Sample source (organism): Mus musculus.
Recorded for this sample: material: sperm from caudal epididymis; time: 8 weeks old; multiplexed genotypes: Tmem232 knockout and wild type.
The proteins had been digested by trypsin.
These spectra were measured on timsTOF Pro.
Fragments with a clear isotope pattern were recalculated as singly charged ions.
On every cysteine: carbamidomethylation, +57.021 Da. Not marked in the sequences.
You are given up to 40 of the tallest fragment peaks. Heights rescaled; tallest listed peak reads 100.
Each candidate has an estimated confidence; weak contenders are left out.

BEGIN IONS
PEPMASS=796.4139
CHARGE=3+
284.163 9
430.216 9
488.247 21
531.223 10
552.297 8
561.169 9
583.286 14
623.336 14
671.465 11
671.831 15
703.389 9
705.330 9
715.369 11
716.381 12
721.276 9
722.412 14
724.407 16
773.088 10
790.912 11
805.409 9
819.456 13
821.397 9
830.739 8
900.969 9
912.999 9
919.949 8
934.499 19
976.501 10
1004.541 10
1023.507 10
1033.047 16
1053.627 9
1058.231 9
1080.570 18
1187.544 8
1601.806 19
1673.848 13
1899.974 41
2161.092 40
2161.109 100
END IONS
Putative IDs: {"GAVPYVQAFDSLLANPVAEYLK with a sodium ion in place of a proton (+21.982 Da); the site is not settled": "weak"}
Observed mass: 2386.220 Da
Peak annotations:
y17 1899.974
b5 488.247
y14 1601.806
y19^2+ 1080.570
y5 623.336
y6 722.412
y7 819.456
b7 715.369
y9 1004.541
y18-NH3^2+ 1023.507
y16^2+ 900.969
y4 552.297